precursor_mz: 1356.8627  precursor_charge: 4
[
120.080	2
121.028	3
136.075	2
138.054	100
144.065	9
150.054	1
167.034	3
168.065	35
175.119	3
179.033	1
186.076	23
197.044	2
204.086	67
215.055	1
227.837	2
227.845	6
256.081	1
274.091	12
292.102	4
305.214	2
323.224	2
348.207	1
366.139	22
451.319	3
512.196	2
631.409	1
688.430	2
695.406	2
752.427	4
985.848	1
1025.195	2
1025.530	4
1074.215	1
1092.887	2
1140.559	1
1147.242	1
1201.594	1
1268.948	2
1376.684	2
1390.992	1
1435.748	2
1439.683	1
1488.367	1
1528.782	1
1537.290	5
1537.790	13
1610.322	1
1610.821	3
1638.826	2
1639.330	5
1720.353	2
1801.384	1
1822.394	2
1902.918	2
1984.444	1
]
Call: unidentified
Measured neutral mass: 5423.422 Da

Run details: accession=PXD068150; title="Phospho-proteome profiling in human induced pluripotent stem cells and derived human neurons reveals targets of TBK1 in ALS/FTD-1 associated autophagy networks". Origin (species): Homo sapiens. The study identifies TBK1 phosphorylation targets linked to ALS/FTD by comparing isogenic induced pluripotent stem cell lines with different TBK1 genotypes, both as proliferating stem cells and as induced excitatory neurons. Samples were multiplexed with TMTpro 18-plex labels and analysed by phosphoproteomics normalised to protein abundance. The sample: method: TMTpro 18-plex, Orbitrap HCD MS2. Peptides were generated by digestion with trypsin. Precursor fragmentation: HCD.